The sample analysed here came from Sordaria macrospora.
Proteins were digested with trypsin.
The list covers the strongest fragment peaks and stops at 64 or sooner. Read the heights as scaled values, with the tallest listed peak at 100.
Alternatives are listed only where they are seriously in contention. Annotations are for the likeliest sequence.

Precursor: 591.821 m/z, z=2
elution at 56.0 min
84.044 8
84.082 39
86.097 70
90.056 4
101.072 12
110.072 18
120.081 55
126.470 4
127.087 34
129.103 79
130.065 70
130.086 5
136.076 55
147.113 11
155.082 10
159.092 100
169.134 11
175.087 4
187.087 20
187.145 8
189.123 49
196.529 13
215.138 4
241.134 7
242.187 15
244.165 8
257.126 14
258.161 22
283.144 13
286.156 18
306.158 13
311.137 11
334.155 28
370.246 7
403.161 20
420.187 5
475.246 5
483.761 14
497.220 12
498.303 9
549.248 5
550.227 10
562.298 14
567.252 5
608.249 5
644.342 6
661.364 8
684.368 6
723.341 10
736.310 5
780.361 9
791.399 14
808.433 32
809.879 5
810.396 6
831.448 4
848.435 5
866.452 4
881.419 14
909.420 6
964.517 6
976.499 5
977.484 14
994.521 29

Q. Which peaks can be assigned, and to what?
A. [(84.044, "imm Q-NH3"), (84.082, "imm K-NH3"), (86.097, "imm L/I"), (90.056, "y1"), (101.072, "imm Q"), (120.081, "imm F"), (136.076, "imm Y"), (159.092, "imm W"), (189.123, "y2"), (242.187, "b2"), (257.126, "internal QQ"), (258.161, "internal WV-CO"), (283.144, "internal YF-CO"), (286.156, "internal WV"), (306.158, "internal FW-CO"), (311.137, "internal YF"), (334.155, "internal FW"), (370.246, "b3"), (420.187, "internal QQY"), (497.220, "internal YFW"), (498.303, "b4"), (644.342, "b5-NH3"), (661.364, "b5"), (791.399, "b6-NH3"), (808.433, "b6"), (976.499, "b7-H2O"), (977.484, "b7-NH3"), (994.521, "b7")]

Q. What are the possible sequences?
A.
1. LKQQYFWVA (0.99)

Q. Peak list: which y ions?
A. y1 and y2.